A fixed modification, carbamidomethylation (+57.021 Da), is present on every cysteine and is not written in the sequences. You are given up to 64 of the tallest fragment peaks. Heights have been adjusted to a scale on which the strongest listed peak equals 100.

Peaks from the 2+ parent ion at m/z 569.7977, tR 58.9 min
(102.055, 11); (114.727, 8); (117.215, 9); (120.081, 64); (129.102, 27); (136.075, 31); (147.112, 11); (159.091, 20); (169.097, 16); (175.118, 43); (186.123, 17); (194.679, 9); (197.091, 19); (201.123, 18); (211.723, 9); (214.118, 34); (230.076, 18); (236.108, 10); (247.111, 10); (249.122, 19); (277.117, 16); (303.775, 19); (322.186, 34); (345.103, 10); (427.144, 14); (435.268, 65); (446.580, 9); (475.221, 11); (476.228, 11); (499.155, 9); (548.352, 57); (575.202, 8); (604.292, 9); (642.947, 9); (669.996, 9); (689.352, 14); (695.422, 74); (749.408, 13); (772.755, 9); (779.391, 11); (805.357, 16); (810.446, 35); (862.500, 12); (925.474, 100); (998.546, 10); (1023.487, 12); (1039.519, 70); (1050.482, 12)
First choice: VNDDFIIFR
Probability: 0.99
Next best: none
Modifications: none | Calculated monoisotopic mass: 1137.5819 Da | Error: -0.9 ppm | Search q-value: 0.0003 | Source protein: ZP domain-containing protein-like (LOC116301744, A0A6P8IIX3) | Precursor neutral mass: 1137.581 Da | Termini: one end was not made by the enzyme | Order taken from the database: none
Interpreted peaks:
(102.055, 11) none; (114.727, 8) none; (117.215, 9) none; (120.081, 64) F immonium; (129.102, 27) none; (136.075, 31) none; (147.112, 11) none; (159.091, 20) none; (169.097, 16) none; (175.118, 43) y1+; (186.123, 17) a2+; (194.679, 9) none; (197.091, 19) b2-NH3+; (201.123, 18) none; (211.723, 9) none; (214.118, 34) b2+; (230.076, 18) internal-ND; (236.108, 10) none; (247.111, 10) none; (249.122, 19) none; (277.117, 16) none; (303.775, 19) none; (322.186, 34) y2+; (345.103, 10) internal-NDD; (427.144, 14) b4-NH3+; (435.268, 65) y3+; (446.580, 9) none; (475.221, 11) none; (476.228, 11) none; (499.155, 9) none; (548.352, 57) y4+; (575.202, 8) none; (604.292, 9) none; (642.947, 9) none; (669.996, 9) none; (689.352, 14) none; (695.422, 74) y5+; (749.408, 13) none; (772.755, 9) none; (779.391, 11) none; (805.357, 16) none; (810.446, 35) y6+; (862.500, 12) none; (925.474, 100) y7+; (998.546, 10) none; (1023.487, 12) none; (1039.519, 70) y8+; (1050.482, 12) none

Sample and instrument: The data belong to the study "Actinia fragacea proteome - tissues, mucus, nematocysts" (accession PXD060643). This one is from Actinia fragacea. Sample conditions: extract: SDT buffer protein extract, trypsin digest. Enzyme: trypsin. The instrument was Q Exactive HF, and the fragmentation method was HCD.